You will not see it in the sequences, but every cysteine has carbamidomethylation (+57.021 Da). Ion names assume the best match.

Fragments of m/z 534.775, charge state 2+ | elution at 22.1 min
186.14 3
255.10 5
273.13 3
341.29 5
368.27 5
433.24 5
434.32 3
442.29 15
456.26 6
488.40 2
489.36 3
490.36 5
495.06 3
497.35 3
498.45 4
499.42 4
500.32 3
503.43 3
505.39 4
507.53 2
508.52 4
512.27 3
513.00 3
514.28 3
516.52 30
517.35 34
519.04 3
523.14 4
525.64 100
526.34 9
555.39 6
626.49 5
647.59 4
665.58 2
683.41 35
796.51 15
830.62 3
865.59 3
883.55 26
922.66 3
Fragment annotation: 186.14 is b(2), 255.10 is b(3)-H2O, 273.13 is b(3), 341.29 is y(3), 368.27 is b(4)-H2O, 442.29 is y(9)++, 456.26 is y(4), 497.35 is b(6)-NH3, 514.28 is b(6), 525.64 is prec-H2O++, 555.39 is y(5), 626.49 is y(6), 683.41 is y(7), 796.51 is y(8), 865.59 is y(9)-H2O, 883.55 is y(9), 922.66 is b(10)
Best match: GQSLGAVDGHK - 0.99
PTMs: none
Elemental formula: C44H73N15O16
Explained intensity: 63%
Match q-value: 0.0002
Protein match: Ribonuclease R (rnr, A0A0H3KBL1)
Neutral mass: 1067.535 Da
Residues the ladder does not order: G1-Q2, G9-H10

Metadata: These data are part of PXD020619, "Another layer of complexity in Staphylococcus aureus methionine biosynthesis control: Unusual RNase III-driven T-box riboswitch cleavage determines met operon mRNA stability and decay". Sample source (organism): Staphylococcus aureus subsp. aureus str. Newman. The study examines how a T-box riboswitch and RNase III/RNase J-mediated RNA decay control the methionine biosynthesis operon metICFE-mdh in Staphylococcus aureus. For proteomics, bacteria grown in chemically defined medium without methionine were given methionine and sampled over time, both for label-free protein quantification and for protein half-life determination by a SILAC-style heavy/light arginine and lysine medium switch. The peptides result from digestion with trypsin. Ion dissociation was performed by CID. Fragment m/z values are accurate only to about 0.5.